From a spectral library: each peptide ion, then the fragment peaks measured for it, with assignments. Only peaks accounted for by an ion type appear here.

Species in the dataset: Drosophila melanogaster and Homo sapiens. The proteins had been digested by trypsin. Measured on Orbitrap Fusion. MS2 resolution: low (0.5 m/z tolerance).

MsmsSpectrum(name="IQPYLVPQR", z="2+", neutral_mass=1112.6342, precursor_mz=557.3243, mz_values=[136.1, 175.1, 225.1, 242.1, 383.2, 400.2, 436.9, 499.3, 612.3, 613.3, 775.3, 776.3, 872.4, 873.4], intensity_values=[7, 7, 13, 24, 10, 20, 29, 11, 23, 7, 13, 5, 100, 54], assignment=["imm. Y", "y1", "b2-NH3", "b2", "y3-NH3", "y3", "y7++", "y4", "y5", "y5 isotope", "y6", "y6 isotope", "y7", "y7 isotope"])
How sure: near certain, 99%

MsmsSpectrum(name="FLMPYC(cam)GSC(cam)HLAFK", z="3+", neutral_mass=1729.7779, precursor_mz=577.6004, mz_values=[120.1, 129.1, 136.1, 147.1, 233.1, 261.1, 294.1, 365.3, 447.2, 478.2, 540.1, 670.3, 862.3, 919.3, 1079.4], intensity_values=[81, 29, 25, 23, 100, 53, 12, 13, 14, 12, 13, 56, 15, 20, 25], assignment=["imm. F", "y1-H2O", "imm. Y", "y1", "a2", "b2", "y2", "y3", "y11+++", "y4", "y9++", "y11++", "y7", "y8", "y9"])
How sure: near certain, 99%

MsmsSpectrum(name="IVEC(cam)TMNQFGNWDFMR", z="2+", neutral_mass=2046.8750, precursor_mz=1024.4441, mz_values=[120.1, 175.1, 185.1, 213.2, 306.2, 342.2, 453.2, 568.2, 754.3, 925.3, 926.3], intensity_values=[22, 53, 46, 44, 26, 40, 45, 34, 33, 100, 31], assignment=["imm. F", "y1", "a2", "b2", "y2", "b3", "y3", "y4", "y5", "y7", "y7 isotope"])
How sure: near certain, 99%

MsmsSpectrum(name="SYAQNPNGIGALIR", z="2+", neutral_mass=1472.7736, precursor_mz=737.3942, mz_values=[136.1, 157.0, 175.1, 223.1, 251.1, 288.2, 322.1, 401.2, 455.8, 529.2, 530.2, 728.4, 814.2, 910.4, 911.4, 1024.4, 1025.5], intensity_values=[19, 9, 15, 28, 27, 11, 10, 11, 18, 27, 9, 25, 11, 100, 38, 28, 15], assignment=["imm. Y", "y1-H2O", "y1", "a2", "b2", "y2", "b3", "y3", "y9++", "y5", "y5 isotope", "prec-H2O++", "b8-H2O", "y9", "y9 isotope", "y10", "y10 isotope"])
How sure: near certain, 99%